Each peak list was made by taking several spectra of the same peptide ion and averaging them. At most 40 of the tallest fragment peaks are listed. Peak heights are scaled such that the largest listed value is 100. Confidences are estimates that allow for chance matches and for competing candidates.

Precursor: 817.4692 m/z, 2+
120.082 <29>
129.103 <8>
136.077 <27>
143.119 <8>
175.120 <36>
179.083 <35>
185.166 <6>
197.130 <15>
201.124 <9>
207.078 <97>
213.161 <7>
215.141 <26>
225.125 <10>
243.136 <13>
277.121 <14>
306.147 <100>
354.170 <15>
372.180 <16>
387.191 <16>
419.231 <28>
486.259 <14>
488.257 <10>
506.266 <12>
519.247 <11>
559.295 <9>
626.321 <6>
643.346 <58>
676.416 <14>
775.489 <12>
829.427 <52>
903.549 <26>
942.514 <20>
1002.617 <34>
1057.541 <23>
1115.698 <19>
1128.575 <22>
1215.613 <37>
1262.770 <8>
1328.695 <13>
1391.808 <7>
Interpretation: EIEFIVQVFQLIR (very high)
Explained intensity: 30%
Bond coverage: 8 of 12
From protein: Bifunctional glutamine synthetase adenylyltransferase/adenylyl-removing enzyme (glnE, P30870)
Residues: 325-337
Assigned peaks: 175.12 y1, 1002.62 y8, 120.08 immonium F, 903.55 y7, 215.14 a2, 1115.70 y9, 372.18 b3, 354.17 b3-H2O, 676.42 y5, 243.14 b2, 775.49 y6, 519.25 b4, 225.13 b2-H2O, 1262.77 y10, 1391.81 y11

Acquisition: Biological source: Escherichia coli. Precursors were fragmented using HCD.